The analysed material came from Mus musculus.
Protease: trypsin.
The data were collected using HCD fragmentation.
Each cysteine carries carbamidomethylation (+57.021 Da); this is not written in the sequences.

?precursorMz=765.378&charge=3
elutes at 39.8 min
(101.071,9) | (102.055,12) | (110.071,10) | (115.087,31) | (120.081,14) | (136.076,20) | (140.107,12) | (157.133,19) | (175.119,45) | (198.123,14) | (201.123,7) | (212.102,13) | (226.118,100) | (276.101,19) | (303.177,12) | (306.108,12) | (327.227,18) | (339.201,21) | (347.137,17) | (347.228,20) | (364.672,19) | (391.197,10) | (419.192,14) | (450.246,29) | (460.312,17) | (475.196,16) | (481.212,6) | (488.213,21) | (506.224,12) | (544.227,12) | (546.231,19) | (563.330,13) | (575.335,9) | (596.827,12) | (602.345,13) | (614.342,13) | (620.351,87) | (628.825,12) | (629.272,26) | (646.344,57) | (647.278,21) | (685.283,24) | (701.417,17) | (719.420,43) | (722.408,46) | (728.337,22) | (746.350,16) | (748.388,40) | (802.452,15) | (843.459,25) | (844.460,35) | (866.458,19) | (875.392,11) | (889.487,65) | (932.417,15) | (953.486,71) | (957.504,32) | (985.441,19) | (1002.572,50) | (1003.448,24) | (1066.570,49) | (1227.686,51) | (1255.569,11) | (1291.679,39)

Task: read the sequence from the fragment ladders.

A neutral mass of 2293.112 Da follows from the precursor at m/z 765.378 with charge 3+.

We read the y series from the C-terminus, starting from water plus a proton (19.018):
y1 175.119: +156.101 = R
y2 303.177: +128.058 = Q
y3 450.246: +147.069 = F
y4 563.330: +113.084 = L/I
y5 620.351: +57.021 = G
y6 719.420: +99.069 = V
y7 866.458: +147.038 = M(+15.99)
y8 953.486: +87.028 = S
y9 1066.570: +113.084 = L/I
y11 1291.679: +225.109 = a gap that may be P + Q (this step gives no order)
Subtracting the last y ion from MH+: 1002.44 = an unresolved gap

b-ion series, N-terminus onward, starting at 1.007 (a proton):
b2 276.101: +275.094 = a gap that may be M(+15.99) + Q (this step gives no order)
b3 347.137: +71.036 = A
b4 475.196: +128.059 = Q
b5 546.231: +71.035 = A
b6 647.278: +101.047 = T
b7 746.350: +99.072 = V
b8 875.392: +129.042 = E
b9 932.417: +57.025 = G
b10 1003.448: +71.031 = A

These steps get as far as [gap 275.094]AQATVEGA[gap 225.109]LSM(+15.99)VGLFQR, leaving the gaps open. L = Leu or Ile.

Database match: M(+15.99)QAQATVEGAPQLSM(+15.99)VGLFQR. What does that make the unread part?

275.094 Da is M(+15.99)Q, whose residues add up to 275.094.
225.109 Da is PQ, whose residues add up to 225.111.
Peptide mass: 2293.119 Da (calculated).

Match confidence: 99%
Peak annotations:
- immonium Q, 101.071
- immonium E, 102.055
- immonium F, 120.081
- y1, 175.119
- internal PQ-CO, 198.123
- internal TV, 201.123
- b2-CH4SO, 212.102
- internal PQ, 226.118
- b2, 276.101
- y2, 303.177
- internal PQL, 339.201
- b3, 347.137
- y3, 450.246
- b4, 475.196
- b5, 546.231
- y4, 563.330
- y11-CH4SO^2, 614.342
- y5, 620.351
- b6-H2O, 629.272
- y11^2, 646.344
- b6, 647.278
- y6, 719.420
- b7-H2O, 728.337
- b7, 746.350
- y7-CH4SO, 802.452
- y7, 866.458
- b8, 875.392
- y8-CH4SO, 889.487
- b9, 932.417
- y8, 953.486
- b10-H2O, 985.441
- y9-CH4SO, 1002.572
- b10, 1003.448
- y9, 1066.570
- y11-CH4SO, 1227.686
- y11, 1291.679